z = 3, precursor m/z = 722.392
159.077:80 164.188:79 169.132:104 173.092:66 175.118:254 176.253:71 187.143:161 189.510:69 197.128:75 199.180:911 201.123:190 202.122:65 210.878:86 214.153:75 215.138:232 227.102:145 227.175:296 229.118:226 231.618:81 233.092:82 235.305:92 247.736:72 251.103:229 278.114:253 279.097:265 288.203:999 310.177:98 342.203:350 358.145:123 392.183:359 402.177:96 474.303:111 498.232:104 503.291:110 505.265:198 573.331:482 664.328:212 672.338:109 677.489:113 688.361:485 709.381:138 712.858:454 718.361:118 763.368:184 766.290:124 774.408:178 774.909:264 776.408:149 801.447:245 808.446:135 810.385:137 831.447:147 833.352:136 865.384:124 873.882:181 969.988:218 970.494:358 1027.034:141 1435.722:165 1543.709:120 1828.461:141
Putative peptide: IIDYILDEFNKIN[Deamidated]GIDLR
Match confidence: 0.90
Other candidates: nothing close
Modified residues: deamidation on N13 | Calculated mass: 2164.1416 Da | Share of listed intensity explained: 46% | Bond coverage: 9 of 17 | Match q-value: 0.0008 | Order not shown by the fragments: L6-K11, G14-D16
Fragment annotation:
175.118: y1
199.180: a2
227.175: b2
288.203: y2
342.203: b3
392.183: internal IDY
505.265: b4
573.331: y5
688.361: y6
774.408: y13(2+)
774.909: y13(2+) isotope
801.447: y7
969.988: y16(2+)
970.494: y16(2+) isotope

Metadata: The protease here was trypsin. The instrument used was Q Exactive.